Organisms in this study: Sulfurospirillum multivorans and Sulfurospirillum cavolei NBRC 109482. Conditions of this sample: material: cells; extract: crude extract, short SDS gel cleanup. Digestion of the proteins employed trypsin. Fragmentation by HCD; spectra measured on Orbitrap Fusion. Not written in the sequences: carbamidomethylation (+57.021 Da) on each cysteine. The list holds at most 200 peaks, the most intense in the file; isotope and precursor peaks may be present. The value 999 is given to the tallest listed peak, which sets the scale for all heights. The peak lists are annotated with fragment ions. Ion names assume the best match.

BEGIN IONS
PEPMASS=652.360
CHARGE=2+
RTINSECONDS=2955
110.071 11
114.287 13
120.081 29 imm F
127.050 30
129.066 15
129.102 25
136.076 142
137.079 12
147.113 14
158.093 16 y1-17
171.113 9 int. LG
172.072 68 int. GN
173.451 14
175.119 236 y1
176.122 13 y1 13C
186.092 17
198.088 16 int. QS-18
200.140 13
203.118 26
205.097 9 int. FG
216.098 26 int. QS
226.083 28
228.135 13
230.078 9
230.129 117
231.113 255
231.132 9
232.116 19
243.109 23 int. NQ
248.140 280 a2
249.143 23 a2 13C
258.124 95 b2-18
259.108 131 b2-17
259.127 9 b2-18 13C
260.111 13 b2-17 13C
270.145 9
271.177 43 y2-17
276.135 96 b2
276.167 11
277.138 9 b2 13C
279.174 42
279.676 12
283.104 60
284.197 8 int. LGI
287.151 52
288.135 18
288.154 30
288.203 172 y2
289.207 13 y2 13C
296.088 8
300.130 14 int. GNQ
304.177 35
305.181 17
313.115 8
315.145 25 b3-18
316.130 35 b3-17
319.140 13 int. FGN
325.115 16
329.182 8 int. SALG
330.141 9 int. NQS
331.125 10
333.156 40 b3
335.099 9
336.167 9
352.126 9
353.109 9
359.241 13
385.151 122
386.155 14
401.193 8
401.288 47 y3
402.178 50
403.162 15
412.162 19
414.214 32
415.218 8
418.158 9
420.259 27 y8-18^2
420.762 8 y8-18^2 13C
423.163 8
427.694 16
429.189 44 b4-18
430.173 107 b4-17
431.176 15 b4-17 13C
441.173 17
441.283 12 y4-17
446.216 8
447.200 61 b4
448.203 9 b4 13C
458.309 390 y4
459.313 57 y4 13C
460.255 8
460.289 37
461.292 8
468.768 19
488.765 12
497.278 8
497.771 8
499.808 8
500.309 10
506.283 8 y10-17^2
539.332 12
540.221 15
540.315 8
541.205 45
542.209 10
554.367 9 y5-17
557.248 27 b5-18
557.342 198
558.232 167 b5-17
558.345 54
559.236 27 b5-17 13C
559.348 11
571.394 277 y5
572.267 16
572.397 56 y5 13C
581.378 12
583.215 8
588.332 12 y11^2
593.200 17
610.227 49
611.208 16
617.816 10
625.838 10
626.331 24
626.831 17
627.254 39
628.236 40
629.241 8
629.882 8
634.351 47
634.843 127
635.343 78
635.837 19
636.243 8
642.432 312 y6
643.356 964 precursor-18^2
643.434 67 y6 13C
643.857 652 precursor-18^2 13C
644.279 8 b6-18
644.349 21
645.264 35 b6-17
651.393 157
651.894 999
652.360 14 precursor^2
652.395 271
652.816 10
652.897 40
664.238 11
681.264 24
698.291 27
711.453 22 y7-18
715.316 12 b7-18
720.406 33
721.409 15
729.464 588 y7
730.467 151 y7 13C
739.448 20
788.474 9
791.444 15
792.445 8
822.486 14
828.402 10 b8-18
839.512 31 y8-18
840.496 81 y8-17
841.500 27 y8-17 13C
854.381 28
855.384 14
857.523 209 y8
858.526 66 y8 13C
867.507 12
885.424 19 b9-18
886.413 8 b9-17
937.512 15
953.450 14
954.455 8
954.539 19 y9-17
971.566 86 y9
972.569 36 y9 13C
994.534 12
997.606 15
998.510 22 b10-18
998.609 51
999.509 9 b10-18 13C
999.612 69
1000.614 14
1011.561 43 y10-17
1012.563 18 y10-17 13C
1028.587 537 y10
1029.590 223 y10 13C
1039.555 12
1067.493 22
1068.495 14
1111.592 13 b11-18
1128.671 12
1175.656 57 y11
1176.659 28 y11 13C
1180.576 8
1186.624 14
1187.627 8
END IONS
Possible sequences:
#1 QFGNQSALGIIR | very high, 99%
Monoisotopic mass: 1302.7044 Da; Intensity explained: 61%; Backbone bonds with an ion: 11 of 11; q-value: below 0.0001; Source protein: Protein TolB (SMUL_0692, A0AA86AJS5); Taxon: Sulfurospirillum multivorans